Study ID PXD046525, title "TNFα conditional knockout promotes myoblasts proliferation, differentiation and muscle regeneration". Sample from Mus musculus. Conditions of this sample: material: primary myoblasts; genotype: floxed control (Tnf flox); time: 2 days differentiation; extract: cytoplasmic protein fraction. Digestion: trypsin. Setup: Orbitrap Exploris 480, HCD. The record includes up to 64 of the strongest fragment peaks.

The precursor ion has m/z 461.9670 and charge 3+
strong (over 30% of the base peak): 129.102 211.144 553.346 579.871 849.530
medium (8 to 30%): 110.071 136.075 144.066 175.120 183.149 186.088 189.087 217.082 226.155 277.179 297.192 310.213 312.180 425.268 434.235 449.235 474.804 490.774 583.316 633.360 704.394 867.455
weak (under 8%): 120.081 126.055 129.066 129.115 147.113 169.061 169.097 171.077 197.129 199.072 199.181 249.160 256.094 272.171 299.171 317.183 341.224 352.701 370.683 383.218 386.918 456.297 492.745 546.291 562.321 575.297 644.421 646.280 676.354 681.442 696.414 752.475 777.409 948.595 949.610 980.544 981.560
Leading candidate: PKPLVPAKPALPR
Assignment confidence: very high, 99%
Calculated mass: 1382.8762 Da | Precursor mass error: +2.2 ppm | Intensity explained: 35% | Backbone bonds with an ion: 9 of 12 | Source protein: HCLS1-binding protein 3 (Hs1bp3, Q3TC93) | Location: 334-346
Fragment annotation: 175.120 is y1; 272.171 is y2; 456.297 is y4; 553.346 is y5; 277.179 is y5^2+; 681.442 is y6; 341.224 is y6^2+; 752.475 is y7; 849.530 is y8; 425.268 is y8^2+; 948.595 is y9; 474.804 is y9^2+; 579.871 is y11^2+; 386.918 is y11^3+; 226.155 is b2; 297.192 is internal-PAK; 310.213 is internal-PLV; 129.115 is R immonium